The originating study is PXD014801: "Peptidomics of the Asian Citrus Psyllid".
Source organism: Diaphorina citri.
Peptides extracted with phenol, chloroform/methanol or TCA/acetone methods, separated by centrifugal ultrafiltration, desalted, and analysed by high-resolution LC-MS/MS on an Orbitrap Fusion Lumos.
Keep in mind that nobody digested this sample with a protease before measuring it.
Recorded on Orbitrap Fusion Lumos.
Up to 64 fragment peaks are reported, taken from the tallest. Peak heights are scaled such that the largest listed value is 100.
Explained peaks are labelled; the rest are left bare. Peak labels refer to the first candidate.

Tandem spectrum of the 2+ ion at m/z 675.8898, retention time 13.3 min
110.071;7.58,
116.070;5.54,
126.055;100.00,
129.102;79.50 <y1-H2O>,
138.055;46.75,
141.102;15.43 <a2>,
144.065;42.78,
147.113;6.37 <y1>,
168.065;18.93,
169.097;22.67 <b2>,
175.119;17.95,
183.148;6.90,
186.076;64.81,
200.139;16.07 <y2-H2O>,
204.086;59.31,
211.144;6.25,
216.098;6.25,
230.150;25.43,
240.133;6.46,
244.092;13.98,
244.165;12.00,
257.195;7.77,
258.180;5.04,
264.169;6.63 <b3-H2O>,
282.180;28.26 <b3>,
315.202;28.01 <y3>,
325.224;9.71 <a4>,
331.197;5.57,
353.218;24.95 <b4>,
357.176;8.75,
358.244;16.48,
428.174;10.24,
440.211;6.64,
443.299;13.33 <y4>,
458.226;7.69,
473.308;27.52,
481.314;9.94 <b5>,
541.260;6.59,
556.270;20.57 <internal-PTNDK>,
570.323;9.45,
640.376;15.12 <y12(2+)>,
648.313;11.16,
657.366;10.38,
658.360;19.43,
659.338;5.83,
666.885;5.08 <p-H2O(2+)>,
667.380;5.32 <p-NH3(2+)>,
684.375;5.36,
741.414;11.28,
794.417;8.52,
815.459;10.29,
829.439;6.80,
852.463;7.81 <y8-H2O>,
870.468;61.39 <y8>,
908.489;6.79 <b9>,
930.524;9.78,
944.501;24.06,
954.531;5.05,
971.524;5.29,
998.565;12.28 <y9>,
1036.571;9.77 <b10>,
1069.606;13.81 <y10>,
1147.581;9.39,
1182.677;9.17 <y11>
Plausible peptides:
* APLAKPTNDKPAK [99%]
Formula: C60H103N17O18; Calculated monoisotopic mass: 1349.7667 Da; Share of listed intensity explained: 38%; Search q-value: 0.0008